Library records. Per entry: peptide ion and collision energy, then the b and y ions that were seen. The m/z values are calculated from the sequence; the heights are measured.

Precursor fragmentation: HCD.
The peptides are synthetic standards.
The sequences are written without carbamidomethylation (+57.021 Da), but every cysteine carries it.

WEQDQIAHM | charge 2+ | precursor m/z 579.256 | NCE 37
(150.058,4) = y1
(287.117,100) = y2
(316.129,18) = b2
(358.154,55) = y3
(444.188,5) = b3
(471.238,16) = y4
(559.215,5) = b4
(599.297,8) = y5
(714.324,19) = y6
(842.383,12) = y7
(971.425,18) = y8

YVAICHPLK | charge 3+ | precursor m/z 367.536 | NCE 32
(147.113,30) = y1
(179.128,1) = y3++
(247.658,1) = y4++
(260.197,14) = y2
(263.139,10) = b2
(327.673,10) = y5++
(334.176,2) = b3
(357.250,100) = y3
(384.215,12) = y6++
(419.734,8) = y7++
(447.260,1) = b4
(469.268,1) = y8++
(494.309,16) = y4
(654.339,62) = y5
(767.423,16) = y6
(838.460,12) = y7

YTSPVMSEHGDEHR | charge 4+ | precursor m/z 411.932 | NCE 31
(175.119,24) = y1
(265.118,10) = b2
(312.178,25) = y2
(375.668,61) = y6++
(431.860,31) = y11+++
(440.189,8) = y7++
(441.220,16) = y3
(449.203,4) = b4
(483.705,56) = y8++
(549.225,100) = y9++
(556.247,8) = y4
(598.759,36) = y10++
(613.269,55) = y5
(647.286,15) = y11++
(750.328,25) = y6
(879.370,4) = y7
(966.402,15) = y8
(1097.443,4) = y9

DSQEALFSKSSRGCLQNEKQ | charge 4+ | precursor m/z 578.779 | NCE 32
(147.076,86) = y1
(203.066,33) = b2
(275.171,20) = y2
(331.125,5) = b3
(507.919,8) = y13+++
(518.257,9) = y4
(531.205,4) = b5
(556.942,29) = y14+++
(594.637,31) = y15+++
(618.316,58) = y16+++
(653.812,28) = y11++
(661.330,100) = y17+++
(704.016,32) = y18+++
(717.860,11) = y12++
(733.027,8) = y19+++
(761.376,42) = y13++
(834.910,41) = y14++
(891.452,11) = y15++
(926.970,13) = y16++
(991.492,6) = y17++

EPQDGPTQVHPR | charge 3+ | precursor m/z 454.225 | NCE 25
(175.119,1) = y1
(205.119,2) = y3++
(254.653,6) = y4++
(272.172,40) = y2
(318.682,5) = y5++
(369.206,10) = y6++
(409.231,28) = y3
(417.733,44) = y7++
(446.243,100) = y8++
(503.757,76) = y9++
(508.299,19) = y4
(567.786,20) = y10++
(636.358,11) = y5
(737.405,7) = y6

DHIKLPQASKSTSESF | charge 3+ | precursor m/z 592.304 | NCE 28
(166.086,100) = y1
(253.093,63) = b2
(253.118,76) = y2
(352.708,6) = b6++
(366.177,31) = b3
(382.161,1) = y3
(416.737,12) = b7++
(452.256,10) = b8++
(469.193,1) = y4
(494.272,11) = b4
(495.772,3) = b9++
(559.819,5) = b10++
(584.778,15) = y11++
(603.336,5) = b11++
(607.356,31) = b5
(641.320,2) = y12++
(653.859,5) = b12++
(697.375,9) = b13++
(704.409,3) = b6
(705.367,7) = y13++
(761.897,52) = b14++
(761.909,52) = y14++
(785.368,2) = y7
(805.413,35) = b15++
(832.468,4) = b7
(872.400,8) = y8
(903.505,5) = b8
(943.437,12) = y9
(990.537,3) = b9
(1071.495,1) = y10
(1168.548,4) = y11